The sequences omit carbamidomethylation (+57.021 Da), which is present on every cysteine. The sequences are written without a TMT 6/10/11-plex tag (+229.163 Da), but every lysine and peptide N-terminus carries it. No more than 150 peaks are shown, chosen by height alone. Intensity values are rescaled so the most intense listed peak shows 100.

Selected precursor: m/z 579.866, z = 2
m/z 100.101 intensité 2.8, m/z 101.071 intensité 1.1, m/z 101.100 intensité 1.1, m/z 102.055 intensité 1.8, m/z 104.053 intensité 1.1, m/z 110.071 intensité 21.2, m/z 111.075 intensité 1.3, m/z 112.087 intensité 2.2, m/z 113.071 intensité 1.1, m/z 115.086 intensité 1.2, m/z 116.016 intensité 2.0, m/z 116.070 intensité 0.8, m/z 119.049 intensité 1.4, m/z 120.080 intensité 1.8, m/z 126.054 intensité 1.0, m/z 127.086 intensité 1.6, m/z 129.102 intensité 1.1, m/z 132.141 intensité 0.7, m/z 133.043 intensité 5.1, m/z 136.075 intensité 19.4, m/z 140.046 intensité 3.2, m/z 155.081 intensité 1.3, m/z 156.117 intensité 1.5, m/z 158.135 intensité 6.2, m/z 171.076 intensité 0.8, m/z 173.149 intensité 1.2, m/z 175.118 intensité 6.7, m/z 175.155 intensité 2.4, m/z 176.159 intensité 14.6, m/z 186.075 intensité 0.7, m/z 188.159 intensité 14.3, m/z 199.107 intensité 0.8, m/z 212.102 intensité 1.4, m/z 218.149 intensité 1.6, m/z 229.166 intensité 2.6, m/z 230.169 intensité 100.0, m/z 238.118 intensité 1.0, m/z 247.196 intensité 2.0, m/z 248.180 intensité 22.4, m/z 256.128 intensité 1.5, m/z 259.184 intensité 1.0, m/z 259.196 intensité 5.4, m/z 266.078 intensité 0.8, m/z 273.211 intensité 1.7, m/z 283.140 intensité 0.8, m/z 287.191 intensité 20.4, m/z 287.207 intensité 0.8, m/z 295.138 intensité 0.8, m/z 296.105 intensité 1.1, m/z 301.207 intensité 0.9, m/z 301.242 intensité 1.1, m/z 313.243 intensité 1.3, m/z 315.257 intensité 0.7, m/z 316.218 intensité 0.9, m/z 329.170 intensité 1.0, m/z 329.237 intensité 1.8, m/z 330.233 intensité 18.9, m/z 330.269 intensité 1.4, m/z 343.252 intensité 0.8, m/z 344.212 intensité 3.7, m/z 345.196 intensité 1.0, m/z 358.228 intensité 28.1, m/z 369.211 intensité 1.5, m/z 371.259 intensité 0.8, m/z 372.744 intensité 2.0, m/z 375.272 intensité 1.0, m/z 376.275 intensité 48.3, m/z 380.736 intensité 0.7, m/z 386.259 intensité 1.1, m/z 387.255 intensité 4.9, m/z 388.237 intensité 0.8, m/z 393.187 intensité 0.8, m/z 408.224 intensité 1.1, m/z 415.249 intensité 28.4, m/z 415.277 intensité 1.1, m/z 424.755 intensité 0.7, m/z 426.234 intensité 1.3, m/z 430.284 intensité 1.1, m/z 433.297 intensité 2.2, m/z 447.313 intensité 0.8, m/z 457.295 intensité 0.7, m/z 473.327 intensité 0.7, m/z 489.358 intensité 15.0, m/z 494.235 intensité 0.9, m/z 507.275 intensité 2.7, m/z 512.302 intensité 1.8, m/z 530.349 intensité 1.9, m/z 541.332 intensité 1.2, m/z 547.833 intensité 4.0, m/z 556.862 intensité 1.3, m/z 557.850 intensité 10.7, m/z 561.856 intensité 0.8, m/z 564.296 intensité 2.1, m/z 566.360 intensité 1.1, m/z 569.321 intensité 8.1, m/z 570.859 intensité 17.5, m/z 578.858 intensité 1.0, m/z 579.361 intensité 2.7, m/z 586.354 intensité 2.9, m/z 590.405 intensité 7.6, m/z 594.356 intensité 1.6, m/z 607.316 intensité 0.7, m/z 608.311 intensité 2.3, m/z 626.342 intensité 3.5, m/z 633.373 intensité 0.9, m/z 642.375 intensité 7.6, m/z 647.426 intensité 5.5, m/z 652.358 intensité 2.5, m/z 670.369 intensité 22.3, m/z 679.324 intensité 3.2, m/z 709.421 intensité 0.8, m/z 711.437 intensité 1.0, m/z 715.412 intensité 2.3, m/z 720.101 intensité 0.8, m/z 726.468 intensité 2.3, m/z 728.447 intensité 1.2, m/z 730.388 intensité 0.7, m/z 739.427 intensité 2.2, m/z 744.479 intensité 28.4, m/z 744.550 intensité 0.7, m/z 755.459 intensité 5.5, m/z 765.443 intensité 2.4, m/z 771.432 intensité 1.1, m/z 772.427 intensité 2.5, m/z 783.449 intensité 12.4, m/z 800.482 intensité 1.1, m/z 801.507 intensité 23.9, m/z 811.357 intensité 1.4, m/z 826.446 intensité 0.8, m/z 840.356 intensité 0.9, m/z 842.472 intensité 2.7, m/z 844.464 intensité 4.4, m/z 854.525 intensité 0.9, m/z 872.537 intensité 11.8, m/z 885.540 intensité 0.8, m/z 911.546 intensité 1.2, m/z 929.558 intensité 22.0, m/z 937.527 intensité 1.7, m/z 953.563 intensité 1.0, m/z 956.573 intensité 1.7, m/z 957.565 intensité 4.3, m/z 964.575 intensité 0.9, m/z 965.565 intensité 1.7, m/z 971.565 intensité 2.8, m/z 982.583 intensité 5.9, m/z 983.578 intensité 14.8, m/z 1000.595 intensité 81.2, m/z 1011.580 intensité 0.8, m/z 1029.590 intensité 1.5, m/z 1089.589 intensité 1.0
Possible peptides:
1. GAGPGTLK (very high)
Molecular formula: C46[13C]8H93N11[15N]2O14 | Explained intensity: 53% | Bonds covered: 7 of 7 | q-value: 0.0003
Annotation:
y1	376.28
y2	489.36
y3	590.41
y4	647.43
y5	744.48
y5++	372.74
y6	801.51
y7	872.54
b1	287.19
b2	358.23
b3	415.25
b4	512.30
b5	569.32
b6	670.37
b7	783.45
y5-H2O	726.47
y7-H2O	854.53
b6-H2O	652.36
b7-H2O	765.44
a1	259.20
a2	330.23
a3	387.26
a5	541.33
a6	642.38
a7	755.46
precursor-H2O++	570.86
int GP-CO	127.09
int GP	155.08
int GPG	212.10
int PGT-H2O	238.12
int PGT	256.13
int AGPG	283.14
int PGTL	369.21
intact tag	230.17

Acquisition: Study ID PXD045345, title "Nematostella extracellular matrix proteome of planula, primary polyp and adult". The sample derives from Nematostella vectensis. Recorded for this sample: material: decellularized mesoglea (extracellular matrix). Proteolysis was carried out with trypsin. Recorded on Q Exactive.